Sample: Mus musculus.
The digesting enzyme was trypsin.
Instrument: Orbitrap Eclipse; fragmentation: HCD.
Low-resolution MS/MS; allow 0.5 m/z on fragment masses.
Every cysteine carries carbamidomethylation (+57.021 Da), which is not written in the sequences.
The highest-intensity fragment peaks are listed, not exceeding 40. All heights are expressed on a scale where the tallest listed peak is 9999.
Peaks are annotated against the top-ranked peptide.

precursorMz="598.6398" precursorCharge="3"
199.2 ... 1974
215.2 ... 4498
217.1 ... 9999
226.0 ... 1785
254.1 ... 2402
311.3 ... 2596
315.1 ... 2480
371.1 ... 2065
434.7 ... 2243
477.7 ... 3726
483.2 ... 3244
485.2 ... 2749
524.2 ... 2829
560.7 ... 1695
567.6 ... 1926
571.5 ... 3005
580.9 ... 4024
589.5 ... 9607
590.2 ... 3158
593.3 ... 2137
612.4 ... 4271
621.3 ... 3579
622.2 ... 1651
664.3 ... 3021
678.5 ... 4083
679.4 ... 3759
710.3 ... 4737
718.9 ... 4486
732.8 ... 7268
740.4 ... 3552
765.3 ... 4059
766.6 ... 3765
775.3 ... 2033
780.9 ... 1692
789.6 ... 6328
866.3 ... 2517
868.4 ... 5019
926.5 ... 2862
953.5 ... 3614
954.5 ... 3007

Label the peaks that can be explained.
ion	m/z
y2	217.1
b12^2	732.8
b13^2	789.6
b7	868.4
b5	612.4
b6	740.4
b8^2	483.2
b11^2	664.3
y8	926.5
b2	254.1
b7^2	434.7
b6^2	371.1
y2-18	199.2

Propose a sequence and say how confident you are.
RPTEQQQPQPHHIPT
How sure: 0.99

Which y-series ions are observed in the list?
y2 and y8.

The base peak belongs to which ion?
What appears at m/z 217.1 is y2, namely the last 2 residues (PT), charge 1+.